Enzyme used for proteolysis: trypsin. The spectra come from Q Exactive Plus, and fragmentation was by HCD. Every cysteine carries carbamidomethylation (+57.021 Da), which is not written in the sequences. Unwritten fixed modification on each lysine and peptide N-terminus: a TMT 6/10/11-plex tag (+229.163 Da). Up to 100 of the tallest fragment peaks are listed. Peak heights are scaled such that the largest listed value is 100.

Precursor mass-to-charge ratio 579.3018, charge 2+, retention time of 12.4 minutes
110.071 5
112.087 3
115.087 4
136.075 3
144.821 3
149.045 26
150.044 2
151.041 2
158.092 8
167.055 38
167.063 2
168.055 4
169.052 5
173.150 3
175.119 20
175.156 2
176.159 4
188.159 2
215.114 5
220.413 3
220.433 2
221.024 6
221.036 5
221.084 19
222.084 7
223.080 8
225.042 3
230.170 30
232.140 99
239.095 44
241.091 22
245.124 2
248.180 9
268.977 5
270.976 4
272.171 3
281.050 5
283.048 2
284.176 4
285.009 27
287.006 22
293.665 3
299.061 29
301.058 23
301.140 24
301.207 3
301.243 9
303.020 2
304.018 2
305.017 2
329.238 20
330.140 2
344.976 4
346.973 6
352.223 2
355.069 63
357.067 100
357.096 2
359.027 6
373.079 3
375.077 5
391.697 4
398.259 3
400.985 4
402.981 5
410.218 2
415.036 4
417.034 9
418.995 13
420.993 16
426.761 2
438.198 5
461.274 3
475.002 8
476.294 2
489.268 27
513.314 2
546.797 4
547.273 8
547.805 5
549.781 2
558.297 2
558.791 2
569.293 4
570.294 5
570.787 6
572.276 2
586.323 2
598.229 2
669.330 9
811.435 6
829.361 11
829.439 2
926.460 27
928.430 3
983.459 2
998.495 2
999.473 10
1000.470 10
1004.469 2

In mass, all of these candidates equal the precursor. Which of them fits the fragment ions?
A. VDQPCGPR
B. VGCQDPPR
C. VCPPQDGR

C; VCPPQDGR. b and y ion matches: 4 for A, 4 for B and 10 for C.

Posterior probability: 99%
Fragment ions: y1+ = 175.119; y2+ = 232.140; y5+ = 572.276; y6+ = 669.330; y7+ = 829.361; b1+ = 329.238; b2+ = 489.268; b3+ = 586.323; b5+ = 811.435; b6+ = 926.460; y1-NH3+ = 158.092; y2-NH3+ = 215.114; y3-NH3+ = 330.140; a1+ = 301.243; a2+ = 461.274; prec-H2O++ = 570.294; prec-NH3++ = 570.787; internal-PPQD = 438.198; Imm-R-NH3 = 112.087; cleaved tag = 230.170